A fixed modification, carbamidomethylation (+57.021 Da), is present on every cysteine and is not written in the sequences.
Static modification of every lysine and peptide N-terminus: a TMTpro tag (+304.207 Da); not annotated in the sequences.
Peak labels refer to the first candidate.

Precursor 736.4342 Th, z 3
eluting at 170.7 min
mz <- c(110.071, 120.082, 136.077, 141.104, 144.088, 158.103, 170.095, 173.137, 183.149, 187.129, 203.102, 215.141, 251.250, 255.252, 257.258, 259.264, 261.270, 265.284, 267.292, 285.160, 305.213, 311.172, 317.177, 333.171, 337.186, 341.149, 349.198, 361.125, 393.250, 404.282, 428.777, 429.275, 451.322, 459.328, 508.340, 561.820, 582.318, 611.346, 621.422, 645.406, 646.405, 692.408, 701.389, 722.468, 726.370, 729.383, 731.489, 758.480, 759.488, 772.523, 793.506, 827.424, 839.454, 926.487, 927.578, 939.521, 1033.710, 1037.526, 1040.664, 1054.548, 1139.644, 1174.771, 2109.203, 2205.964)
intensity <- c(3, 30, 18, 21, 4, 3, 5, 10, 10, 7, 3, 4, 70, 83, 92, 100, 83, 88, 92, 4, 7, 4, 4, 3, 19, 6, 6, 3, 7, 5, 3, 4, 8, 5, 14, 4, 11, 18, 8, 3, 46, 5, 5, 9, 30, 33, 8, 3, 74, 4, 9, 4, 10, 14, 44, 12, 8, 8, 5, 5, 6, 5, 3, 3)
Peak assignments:
- 451.322: y1
- 611.346: y2
- 726.370: y3
- 839.454: y4
- 926.487: y5
- 1054.548: y6
- 404.282: b1
- 646.405: b3
- 759.488: b4
- 927.578: b6
- 1040.664: b7
- 1037.526: y6-NH3
- 731.489: a4
- 305.213: cleaved tag
Putative IDs: {"VLELPALLQSIDCK": 0.99}
Modified residues: only the fixed ones
Molecular formula: C87[13C]14H173N19[15N]4O28S
Calculated monoisotopic mass: 2206.2892 Da
Precursor mass error: -3.8 ppm
Protein: N-acylneuraminate-9-phosphatase (Nanp, G3H6Y8)
Taxon: Cricetulus griseus
Neutral mass: 2206.281 Da
Residues the ladder does not order: L2-E3, P5-A6

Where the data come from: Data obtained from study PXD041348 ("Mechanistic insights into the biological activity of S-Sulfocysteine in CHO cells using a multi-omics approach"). The sample derives from Cricetulus griseus. Sample details: run type: fraction series; strain: CHO-K1 GS; material: cells; extract: tryptic peptides, high pH reversed-phase fraction; fraction: fraction 4. For digestion, trypsin was used. The mass spectrometer used for acquisition was timsTOF Pro.